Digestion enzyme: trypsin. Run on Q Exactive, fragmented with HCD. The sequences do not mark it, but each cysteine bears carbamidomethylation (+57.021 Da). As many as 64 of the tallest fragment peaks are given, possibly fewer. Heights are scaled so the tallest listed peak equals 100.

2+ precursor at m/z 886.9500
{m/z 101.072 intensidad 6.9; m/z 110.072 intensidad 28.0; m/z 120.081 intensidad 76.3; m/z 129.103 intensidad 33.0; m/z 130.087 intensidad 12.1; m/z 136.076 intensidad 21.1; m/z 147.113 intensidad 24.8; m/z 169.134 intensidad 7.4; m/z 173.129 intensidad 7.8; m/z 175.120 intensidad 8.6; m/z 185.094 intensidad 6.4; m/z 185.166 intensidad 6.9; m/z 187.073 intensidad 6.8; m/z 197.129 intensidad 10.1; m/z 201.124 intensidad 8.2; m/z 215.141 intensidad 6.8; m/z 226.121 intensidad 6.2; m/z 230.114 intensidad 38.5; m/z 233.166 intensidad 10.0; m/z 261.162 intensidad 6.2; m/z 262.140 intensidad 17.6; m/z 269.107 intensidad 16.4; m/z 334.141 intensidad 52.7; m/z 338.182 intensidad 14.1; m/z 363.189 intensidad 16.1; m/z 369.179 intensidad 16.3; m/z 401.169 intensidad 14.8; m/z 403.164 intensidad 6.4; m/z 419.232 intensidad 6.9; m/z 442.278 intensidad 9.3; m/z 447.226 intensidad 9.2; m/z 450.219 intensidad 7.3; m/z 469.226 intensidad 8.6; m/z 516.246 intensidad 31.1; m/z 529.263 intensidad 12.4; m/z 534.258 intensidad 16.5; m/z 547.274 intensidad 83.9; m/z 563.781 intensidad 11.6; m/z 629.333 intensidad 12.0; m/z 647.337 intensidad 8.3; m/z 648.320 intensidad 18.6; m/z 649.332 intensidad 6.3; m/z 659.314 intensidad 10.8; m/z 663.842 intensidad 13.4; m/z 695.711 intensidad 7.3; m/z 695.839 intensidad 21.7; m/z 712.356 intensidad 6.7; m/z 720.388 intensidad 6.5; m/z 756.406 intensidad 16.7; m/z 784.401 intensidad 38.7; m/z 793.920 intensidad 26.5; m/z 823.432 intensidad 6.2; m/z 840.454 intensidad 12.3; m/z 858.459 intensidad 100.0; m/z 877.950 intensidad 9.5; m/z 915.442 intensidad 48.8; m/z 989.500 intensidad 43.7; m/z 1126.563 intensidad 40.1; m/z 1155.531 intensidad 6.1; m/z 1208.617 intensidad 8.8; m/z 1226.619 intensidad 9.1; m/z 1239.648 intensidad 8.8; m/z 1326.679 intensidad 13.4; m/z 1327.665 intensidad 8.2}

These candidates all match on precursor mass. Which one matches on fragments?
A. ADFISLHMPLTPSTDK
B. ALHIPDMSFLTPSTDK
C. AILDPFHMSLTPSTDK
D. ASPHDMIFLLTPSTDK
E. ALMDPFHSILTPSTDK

It's A: ADFISLHMPLTPSTDK. Matching b and y ions: 23 for A, 9 for B, 7 for C, 7 for D and 7 for E.

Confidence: almost certain
Fragment matches: 110.07 imm. H; 120.08 imm. F; 129.10 y1-H2O; 130.09 y1-NH3; 147.11 y1; 173.13 internal IS-CO; 185.09 internal PS; 187.07 b2; 197.13 internal LT-H2O; 201.12 internal IS; 215.14 internal LT; 233.17 internal FI-CO; 261.16 internal FI; 262.14 y2; 269.11 internal HM; 334.14 b3; 338.18 internal SLH; 363.19 y3; 401.17 internal PSTD; 419.23 a4; 447.23 b4; 450.22 y4; 469.23 internal SLHM; 516.25 b5-H2O; 529.26 y5-H2O; 534.26 b5; 547.27 y5; 563.78 y10²⁺; 629.33 b6-H2O; 647.34 b6; 648.32 y6; 663.84 y12²⁺; 720.39 y13²⁺; 756.41 a7; 784.40 b7; 793.92 y14²⁺; 840.45 y8-H2O; 858.46 y8; 877.95 precursor-H2O²⁺; 915.44 b8; 989.50 y9; 1126.56 y10; 1208.62 b11-H2O; 1226.62 b11; 1239.65 y11; 1326.68 y12